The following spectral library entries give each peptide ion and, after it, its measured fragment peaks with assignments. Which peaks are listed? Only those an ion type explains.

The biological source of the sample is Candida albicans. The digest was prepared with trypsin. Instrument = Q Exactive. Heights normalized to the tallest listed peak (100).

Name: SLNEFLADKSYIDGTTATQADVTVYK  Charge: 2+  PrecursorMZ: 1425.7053
201.12/11.0 <b2>
244.09/22.4 <NE internal>
310.18/37.5 <y2>
315.17/14.6 <b3>
391.16/22.8 <NEF internal>
409.25/17.4 <y3>
444.21/20.4 <b4>
510.30/38.4 <y4>
573.27/17.7 <b5-H2O>
591.28/23.4 <b5>
609.36/24.3 <y5>
687.35/15.6 <b6-NH3>
724.39/21.4 <y6>
890.44/22.4 <b8>
1105.56/25.0 <b10>
1250.61/59.6 <b11-H2O>
1354.68/100.0 <y13>
1381.71/36.9 <b12>
1469.73/74.7 <y14>
Probability: 0.99

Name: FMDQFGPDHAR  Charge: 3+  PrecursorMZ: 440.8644
101.07/8.7 <immonium Q>
110.07/10.2 <immonium H>
120.08/100.0 <immonium F>
158.10/6.3 <y1-NH3>
175.12/20.3 <y1>
246.16/6.5 <y2>
251.12/25.9 <a2>
298.15/5.8 <y5^2>
375.14/5.7 <MDQ internal>
383.21/33.7 <y3>
400.20/6.5 <y7^2>
595.29/19.2 <y5>
652.32/65.9 <y6>
799.38/43.7 <y7>
910.42/16.9 <y8-NH3>
Probability: 0.99

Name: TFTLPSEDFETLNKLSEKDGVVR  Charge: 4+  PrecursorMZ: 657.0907
185.09/3.3 <PS internal>
221.13/28.2 <a2>
242.19/3.6 <KL internal>
249.12/9.8 <b2>
332.16/8.6 <b3-H2O>
350.17/5.0 <b3>
429.16/6.1 <PSED internal>
430.28/11.3 <y4>
445.24/3.2 <y8^2>
545.31/5.7 <y5>
673.40/4.7 <y6>
802.45/3.8 <y7>
889.47/18.4 <y8>
1002.56/13.8 <y9>
1025.02/3.6 <y18-NH3^2>
1073.54/2.8 <y19-NH3^2>
1130.65/4.9 <y10>
1244.70/10.3 <y11>
1357.79/5.7 <y12>
1458.83/17.5 <y13>
1587.88/9.7 <y14>
1734.94/16.3 <y15>
1849.97/20.0 <y16>
1979.01/21.6 <y17>
2066.04/43.5 <y18>
2145.08/11.5 <y19-H2O>
2163.09/100.0 <y19>
Probability: 0.99

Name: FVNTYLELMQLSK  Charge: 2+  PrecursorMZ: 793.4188
120.08/97.2 <immonium F>
129.10/31.6 <y1-H2O>
130.09/8.8 <y1-NH3>
136.08/20.6 <immonium Y>
147.11/7.4 <y1>
188.10/7.3 <NT-CO internal>
216.10/20.5 <NT internal>
219.15/100.0 <a2>
234.15/23.0 <y2>
243.13/9.5 <LE internal>
247.14/40.6 <b2>
260.11/12.5 <MQ internal>
347.23/18.7 <y3>
356.22/12.0 <LEL internal>
379.16/12.6 <NTY internal>
406.20/11.4 <YLE internal>
458.26/13.6 <y4-NH3>
475.29/25.2 <y4>
606.33/29.0 <y5>
719.41/26.5 <y6>
848.46/21.9 <y7>
961.55/90.6 <y8>
1124.60/65.4 <y9>
1339.69/27.6 <y11>
Probability: 0.99